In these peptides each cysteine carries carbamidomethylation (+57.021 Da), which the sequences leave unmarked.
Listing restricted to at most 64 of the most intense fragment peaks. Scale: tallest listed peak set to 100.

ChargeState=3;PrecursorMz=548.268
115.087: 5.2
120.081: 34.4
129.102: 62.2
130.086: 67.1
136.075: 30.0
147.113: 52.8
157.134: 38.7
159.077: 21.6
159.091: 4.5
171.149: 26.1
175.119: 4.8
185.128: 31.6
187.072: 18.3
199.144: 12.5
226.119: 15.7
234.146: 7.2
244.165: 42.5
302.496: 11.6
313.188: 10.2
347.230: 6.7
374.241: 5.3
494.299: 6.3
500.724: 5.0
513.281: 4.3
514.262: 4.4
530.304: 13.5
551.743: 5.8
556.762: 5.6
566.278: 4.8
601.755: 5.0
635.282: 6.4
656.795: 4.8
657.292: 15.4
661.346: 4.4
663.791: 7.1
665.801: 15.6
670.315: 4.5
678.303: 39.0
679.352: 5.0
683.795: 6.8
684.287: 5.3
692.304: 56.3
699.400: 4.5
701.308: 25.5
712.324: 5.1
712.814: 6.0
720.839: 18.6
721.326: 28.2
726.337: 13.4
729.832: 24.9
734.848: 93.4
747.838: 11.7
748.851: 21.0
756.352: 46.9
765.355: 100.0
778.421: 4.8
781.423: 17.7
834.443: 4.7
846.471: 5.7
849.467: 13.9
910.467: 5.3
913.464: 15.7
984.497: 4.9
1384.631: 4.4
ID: IAQWQSFQLEGGLK with a calcium ion in place of two protons (+37.947 Da) (unlocalised)
Match probability: 40%
Other candidates: other, probability 60%
Identified fragments: 120.081 [imm F]; 129.102 [y(1)-H2O]; 130.086 [y(1)-NH3]; 147.113 [y(1)]; 157.134 [a(2)]; 159.091 [imm W]; 185.128 [b(2)]; 313.188 [b(3)]; 374.241 [y(4)]; 656.795 [y(11)-H2O++]; 657.292 [y(11)-NH3++]; 665.801 [y(11)++]; 720.839 [y(12)-H2O++]; 721.326 [y(12)-NH3++]; 729.832 [y(12)++]; 756.352 [y(13)-H2O++]; 765.355 [y(13)++]

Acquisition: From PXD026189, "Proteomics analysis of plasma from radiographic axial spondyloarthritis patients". Sample from Homo sapiens. Sample conditions: material: depleted plasma; treatment: adalimumab; clinical group: axial spondyloarthritis, responder. The digestion used trypsin. The mass spectrometer used for acquisition was Q Exactive HF.